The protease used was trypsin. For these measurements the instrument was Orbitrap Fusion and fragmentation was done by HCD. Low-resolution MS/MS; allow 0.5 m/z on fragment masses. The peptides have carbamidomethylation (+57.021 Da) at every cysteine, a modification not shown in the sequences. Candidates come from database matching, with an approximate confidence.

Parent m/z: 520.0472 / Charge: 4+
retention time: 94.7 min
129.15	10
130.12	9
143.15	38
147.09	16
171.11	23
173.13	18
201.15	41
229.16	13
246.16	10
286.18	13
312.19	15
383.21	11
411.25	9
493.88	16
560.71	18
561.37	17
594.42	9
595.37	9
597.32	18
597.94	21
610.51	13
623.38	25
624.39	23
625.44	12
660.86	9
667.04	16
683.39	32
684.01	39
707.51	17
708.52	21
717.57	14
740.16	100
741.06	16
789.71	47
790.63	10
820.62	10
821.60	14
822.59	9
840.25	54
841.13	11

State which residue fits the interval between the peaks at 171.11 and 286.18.
Here the gap is 115.07, a match for aspartate (D) with its residue mass of 115.03.

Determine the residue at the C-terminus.
Lysine, symbol K.

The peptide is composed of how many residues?
19 amino acid residues.

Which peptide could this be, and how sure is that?
VADLTVLGDHVERELALVK
Assignment confidence: confident
Could also be: nothing close

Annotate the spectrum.
129.15  y1-H2O
143.15  a2
147.09  y1
171.11  b2
229.16  y2-NH3
246.16  y2
286.18  b3
493.88  y13+++
560.71  b11++ or y15+++
597.32  y10++
683.39  y12++
740.16  y13++
789.71  y14++
840.25  y15++